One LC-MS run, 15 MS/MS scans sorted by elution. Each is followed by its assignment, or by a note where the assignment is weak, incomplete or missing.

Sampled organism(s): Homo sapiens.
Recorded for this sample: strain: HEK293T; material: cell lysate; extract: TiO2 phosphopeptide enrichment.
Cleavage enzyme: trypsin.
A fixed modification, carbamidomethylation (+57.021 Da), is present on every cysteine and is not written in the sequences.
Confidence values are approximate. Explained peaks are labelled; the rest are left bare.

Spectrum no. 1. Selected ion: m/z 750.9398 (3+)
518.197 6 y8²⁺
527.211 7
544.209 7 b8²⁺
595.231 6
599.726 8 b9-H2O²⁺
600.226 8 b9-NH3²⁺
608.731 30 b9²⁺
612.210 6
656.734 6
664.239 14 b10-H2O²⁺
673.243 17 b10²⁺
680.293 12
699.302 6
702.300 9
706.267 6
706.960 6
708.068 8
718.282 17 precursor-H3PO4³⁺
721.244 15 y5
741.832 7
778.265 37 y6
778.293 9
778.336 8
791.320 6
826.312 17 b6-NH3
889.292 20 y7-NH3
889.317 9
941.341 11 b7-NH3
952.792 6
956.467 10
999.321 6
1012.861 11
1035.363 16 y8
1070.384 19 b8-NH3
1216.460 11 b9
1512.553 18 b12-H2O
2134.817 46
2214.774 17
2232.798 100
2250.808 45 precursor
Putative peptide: QVTRDY[Phospho]DEEEQGY[Phospho]DSEK (prob. 0.65); or QVTRDY[Phospho]DEEEQGYDS[Phospho]EK (prob. 0.20); or something else (prob. 0.15)
Positional isomers that this scan does not fully resolve.

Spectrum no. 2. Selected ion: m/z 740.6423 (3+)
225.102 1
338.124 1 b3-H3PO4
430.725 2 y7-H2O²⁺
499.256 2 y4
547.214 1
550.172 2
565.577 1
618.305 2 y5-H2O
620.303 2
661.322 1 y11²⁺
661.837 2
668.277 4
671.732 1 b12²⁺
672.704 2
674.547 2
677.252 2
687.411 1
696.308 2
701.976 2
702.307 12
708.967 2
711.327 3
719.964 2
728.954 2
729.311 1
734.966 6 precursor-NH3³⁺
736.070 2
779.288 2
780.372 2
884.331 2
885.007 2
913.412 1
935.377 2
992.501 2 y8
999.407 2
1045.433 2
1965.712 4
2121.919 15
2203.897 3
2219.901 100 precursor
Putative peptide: MS[Phospho]HSSSSDTDINEIHTNHK (prob. 0.30); or MSHS[Phospho]SSSDTDINEIHTNHK (prob. 0.20); or MSHSS[Phospho]SSDTDINEIHTNHK (prob. 0.15); or MSHSSS[Phospho]SDTDINEIHTNHK (prob. 0.15); or something else (prob. 0.20)
Positional isomers that this scan does not fully resolve.

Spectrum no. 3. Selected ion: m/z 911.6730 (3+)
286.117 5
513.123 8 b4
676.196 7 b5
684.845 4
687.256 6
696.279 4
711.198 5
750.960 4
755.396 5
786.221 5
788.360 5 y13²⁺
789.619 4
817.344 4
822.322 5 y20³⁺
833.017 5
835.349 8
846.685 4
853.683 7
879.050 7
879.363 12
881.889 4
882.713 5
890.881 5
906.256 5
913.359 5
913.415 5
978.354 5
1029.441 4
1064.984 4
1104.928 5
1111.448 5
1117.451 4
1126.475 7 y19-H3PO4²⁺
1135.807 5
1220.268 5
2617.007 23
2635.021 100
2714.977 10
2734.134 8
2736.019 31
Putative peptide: S[Phospho]TDEYS[Phospho]EADEEEEEEEGKPSRK (prob. 0.30); or ST[Phospho]DEYS[Phospho]EADEEEEEEEGKPSRK (prob. 0.10); or S[Phospho]TDEY[Phospho]SEADEEEEEEEGKPSRK (prob. 0.05); or S[Phospho]TDEYSEADEEEEEEEGKPS[Phospho]RK (prob. 0.05); or something else (prob. 0.50)
Positional isomers that this scan does not fully resolve.

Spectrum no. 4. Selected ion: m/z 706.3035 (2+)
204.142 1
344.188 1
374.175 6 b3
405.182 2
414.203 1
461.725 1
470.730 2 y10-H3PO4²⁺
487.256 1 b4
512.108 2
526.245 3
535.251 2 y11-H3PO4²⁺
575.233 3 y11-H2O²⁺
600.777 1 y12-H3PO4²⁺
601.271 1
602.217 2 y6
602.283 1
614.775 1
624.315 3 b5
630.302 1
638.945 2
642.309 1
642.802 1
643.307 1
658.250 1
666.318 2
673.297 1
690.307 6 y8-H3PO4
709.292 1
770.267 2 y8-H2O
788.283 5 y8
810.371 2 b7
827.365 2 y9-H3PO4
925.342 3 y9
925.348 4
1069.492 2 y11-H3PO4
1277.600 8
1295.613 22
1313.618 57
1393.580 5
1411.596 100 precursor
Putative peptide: LMELHGEGSSS[Phospho]GK (prob. 0.35); or LMELHGEGSS[Phospho]SGK (prob. 0.35); or LMELHGEGS[Phospho]SSGK (prob. 0.30)
Positional isomers that this scan does not fully resolve.

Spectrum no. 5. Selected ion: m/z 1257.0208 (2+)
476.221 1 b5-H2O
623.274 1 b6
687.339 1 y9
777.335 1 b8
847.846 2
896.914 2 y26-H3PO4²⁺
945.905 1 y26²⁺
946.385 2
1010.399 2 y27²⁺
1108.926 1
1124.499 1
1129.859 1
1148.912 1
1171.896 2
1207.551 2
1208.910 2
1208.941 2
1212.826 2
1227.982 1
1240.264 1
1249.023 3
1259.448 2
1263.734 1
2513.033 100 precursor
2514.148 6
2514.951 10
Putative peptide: TSSFAEPGGGGGGGGGGPGGS[Phospho]ASGPGGTGGGK (prob. 0.30); or TSSFAEPGGGGGGGGGGPGGSAS[Phospho]GPGGTGGGK (prob. 0.25); or something else (prob. 0.45)
Positional isomers that this scan does not fully resolve.

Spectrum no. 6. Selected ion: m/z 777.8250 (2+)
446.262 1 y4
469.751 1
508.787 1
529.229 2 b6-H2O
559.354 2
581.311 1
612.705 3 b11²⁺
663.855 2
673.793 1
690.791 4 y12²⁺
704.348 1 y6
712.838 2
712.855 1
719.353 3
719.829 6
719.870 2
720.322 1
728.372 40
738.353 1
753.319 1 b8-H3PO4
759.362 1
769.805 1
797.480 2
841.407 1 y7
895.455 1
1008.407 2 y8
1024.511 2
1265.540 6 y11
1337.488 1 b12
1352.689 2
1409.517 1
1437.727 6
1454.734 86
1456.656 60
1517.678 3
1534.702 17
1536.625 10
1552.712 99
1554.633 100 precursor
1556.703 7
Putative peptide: SSDGSLS[Phospho]HEEDLAK (prob. 0.85); or something else (prob. 0.15)
Chemical formula: C59H96N17O30P
Mass error: +6.9 ppm
Order not shown by the fragments: G4-L6, A13-K14

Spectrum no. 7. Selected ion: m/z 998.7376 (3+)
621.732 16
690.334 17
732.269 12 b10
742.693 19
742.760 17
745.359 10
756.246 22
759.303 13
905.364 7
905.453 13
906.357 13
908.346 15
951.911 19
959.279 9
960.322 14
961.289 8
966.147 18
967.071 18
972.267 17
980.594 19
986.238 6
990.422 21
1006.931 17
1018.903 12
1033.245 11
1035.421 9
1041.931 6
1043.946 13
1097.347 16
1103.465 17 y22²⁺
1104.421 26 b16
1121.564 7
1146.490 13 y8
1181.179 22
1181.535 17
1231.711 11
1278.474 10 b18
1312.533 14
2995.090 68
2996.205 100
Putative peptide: SAGCGGGGGAGGGGGSSSGGGSPQSY[Phospho]EELQTQR (prob. 0.45); or SAGCGGGGGAGGGGGSSSGGGSPQSYEELQT[Phospho]QR (prob. 0.10); or something else (prob. 0.45)
Positional isomers that this scan does not fully resolve.

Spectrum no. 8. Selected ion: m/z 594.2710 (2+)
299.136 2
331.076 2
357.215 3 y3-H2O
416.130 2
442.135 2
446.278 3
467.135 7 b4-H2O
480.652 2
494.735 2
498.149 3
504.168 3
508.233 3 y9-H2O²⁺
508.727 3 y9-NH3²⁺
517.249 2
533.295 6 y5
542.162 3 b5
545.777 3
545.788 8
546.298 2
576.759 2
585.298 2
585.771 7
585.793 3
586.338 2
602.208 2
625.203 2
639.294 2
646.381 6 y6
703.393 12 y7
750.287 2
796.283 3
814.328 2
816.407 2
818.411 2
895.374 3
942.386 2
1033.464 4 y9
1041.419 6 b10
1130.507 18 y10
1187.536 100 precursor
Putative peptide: GPSY[Phospho]GLSAEVK (prob. 0.98)
Chemical formula: C49H79N12O20P
Mass error: +0.3 ppm
Order not shown by the fragments: S3-Y4, S7-V10

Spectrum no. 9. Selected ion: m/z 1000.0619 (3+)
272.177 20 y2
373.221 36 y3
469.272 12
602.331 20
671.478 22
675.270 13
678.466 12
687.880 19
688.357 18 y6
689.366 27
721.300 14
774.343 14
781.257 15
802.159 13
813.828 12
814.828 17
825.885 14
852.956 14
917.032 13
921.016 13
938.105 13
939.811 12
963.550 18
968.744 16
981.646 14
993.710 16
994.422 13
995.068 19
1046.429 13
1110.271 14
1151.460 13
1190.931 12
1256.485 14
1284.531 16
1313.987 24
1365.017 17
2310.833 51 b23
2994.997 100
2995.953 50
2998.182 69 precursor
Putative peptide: VTS[Phospho]PSSSSSSSSSDSESDDEADVSEVTPR (prob. 0.15); or VTSPSSSSSSSSSDSES[Phospho]DDEADVSEVTPR (prob. 0.10); or VTSPSSSSSSSSSDSESDDEADVS[Phospho]EVTPR (prob. 0.05); or something else (prob. 0.70)
Positional isomers that this scan does not fully resolve.

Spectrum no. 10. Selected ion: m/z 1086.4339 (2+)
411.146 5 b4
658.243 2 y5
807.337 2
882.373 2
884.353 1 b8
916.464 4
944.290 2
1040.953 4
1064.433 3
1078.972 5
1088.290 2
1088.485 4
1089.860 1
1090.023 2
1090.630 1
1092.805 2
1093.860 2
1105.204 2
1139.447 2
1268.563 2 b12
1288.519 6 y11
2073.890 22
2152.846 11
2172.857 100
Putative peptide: [Gln->pyro-Glu]-QPSDGMERPSSLMDS[Phospho]SQEK (prob. 0.30); or [Gln->pyro-Glu]-QPSDGMERPSSLMDSS[Phospho]QEK (prob. 0.30); or something else (prob. 0.40)
Positional isomers that this scan does not fully resolve.

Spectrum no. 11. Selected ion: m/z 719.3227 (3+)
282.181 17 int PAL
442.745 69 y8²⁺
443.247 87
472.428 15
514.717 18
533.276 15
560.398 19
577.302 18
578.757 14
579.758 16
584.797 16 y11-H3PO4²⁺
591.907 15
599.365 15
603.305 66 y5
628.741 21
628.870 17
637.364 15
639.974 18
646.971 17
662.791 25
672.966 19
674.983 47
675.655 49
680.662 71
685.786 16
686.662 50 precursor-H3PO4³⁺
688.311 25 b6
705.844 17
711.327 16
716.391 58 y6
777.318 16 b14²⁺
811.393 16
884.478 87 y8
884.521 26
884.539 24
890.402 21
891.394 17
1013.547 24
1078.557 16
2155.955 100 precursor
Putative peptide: KTDDVEAMS[Phospho]SQPALALDER (prob. 0.60); or KTDDVEAMSS[Phospho]QPALALDER (prob. 0.30)
Positional isomers that this scan does not fully resolve.

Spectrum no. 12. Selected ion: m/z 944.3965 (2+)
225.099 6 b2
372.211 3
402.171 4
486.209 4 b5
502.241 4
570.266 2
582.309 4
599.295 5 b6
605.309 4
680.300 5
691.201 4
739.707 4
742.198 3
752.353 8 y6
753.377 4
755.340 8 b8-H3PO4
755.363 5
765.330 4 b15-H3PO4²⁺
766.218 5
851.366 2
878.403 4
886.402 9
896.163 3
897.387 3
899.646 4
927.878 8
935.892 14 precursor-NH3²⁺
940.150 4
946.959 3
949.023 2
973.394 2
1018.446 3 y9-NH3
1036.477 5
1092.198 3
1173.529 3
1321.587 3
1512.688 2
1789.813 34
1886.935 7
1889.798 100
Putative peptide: HSGGFLSS[Phospho]PADFSQENK (prob. 0.70); or HSGGFLS[Phospho]SPADFSQENK (prob. 0.20)
Positional isomers that this scan does not fully resolve.

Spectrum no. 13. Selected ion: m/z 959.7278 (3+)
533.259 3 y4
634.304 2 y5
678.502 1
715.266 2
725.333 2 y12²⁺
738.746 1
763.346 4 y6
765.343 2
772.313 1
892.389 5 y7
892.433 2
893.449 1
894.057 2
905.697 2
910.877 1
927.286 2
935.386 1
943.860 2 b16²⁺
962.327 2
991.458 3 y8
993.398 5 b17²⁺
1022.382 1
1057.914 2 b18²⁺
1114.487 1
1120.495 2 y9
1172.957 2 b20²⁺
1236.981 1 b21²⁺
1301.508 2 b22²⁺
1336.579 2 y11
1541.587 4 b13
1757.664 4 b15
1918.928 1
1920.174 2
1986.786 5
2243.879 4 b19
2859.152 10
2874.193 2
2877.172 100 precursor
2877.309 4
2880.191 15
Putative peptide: T[Phospho]ATDSDERIDDEIDTEVEETQEEK (prob. 0.45); or TATDS[Phospho]DERIDDEIDTEVEETQEEK (prob. 0.30); or TAT[Phospho]DSDERIDDEIDTEVEETQEEK (prob. 0.15)
Positional isomers that this scan does not fully resolve.

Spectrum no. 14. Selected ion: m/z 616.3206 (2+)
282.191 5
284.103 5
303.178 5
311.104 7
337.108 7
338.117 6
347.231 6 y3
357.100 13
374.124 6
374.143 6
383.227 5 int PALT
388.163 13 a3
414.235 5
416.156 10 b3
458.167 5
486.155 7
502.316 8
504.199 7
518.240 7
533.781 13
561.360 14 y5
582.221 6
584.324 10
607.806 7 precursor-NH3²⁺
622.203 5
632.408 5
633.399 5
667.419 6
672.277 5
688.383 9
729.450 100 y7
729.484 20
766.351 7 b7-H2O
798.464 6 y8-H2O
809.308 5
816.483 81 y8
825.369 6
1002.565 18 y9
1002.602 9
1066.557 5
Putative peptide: DNWSPALTISK (prob. 0.99)
Chemical formula: C55H86N14O18
Mass error: +1.8 ppm
Order not shown by the fragments: D1-N2, P5-A6, L7-T8, I9-K11

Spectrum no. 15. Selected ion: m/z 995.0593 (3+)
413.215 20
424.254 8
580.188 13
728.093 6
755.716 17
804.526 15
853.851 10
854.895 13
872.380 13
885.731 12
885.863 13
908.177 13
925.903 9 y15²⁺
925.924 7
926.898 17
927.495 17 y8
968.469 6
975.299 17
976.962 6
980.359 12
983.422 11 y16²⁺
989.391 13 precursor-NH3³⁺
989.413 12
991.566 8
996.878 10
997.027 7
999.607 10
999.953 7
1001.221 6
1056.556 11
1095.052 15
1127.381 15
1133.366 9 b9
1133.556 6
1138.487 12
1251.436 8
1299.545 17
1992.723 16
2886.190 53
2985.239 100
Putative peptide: DDDAY[Phospho]KTEDS[Phospho]DDIHFEPVVQMPEK (prob. 0.45); or DDDAYKT[Phospho]EDS[Phospho]DDIHFEPVVQMPEK (prob. 0.15); or something else (prob. 0.40)
Positional isomers that this scan does not fully resolve.